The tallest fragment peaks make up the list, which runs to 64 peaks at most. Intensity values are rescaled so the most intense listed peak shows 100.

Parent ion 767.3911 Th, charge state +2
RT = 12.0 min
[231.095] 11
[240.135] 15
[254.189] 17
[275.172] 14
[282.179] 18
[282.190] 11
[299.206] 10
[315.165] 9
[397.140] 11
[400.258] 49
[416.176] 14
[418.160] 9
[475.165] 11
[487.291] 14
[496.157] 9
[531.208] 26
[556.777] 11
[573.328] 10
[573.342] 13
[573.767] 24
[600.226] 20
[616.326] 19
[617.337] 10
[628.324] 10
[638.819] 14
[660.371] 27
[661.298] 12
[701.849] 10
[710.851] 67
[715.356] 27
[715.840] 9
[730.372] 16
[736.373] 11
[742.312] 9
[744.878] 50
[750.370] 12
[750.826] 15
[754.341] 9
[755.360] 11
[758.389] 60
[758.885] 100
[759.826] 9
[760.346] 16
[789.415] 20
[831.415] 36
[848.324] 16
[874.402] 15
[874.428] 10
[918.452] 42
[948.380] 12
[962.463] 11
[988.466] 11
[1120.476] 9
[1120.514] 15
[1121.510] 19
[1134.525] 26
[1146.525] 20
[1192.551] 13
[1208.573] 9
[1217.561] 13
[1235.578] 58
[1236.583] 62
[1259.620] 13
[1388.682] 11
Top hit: LK(+57.02)TSEEESNALQK, probability 75%
Annotated peaks: parent-NH3++ at 758.885, y12++ at 710.851, y11 M+1 at 1236.583, parent-H2O++ at 758.389, y11 at 1235.578, b3 at 400.258, y8 at 918.452, y6 at 660.371, y10 at 1134.525, b10++ at 573.767, y7 at 789.415, b10 at 1146.525, b5 at 616.326, b2-NH3 at 282.179, y2 at 275.172, b4 at 487.291, b11 at 1259.620, y11-H2O at 1217.561, y5 at 573.342, int(SEEE) at 475.165, y12-H2O++ at 701.849, b2 at 299.206, b7 at 874.428

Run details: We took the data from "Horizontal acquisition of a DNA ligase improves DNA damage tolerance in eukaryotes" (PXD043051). organism=Adineta vaga. Recorded for this sample: material: whole animal soluble protein extract. Protease: trypsin. Data acquired on timsTOF Pro.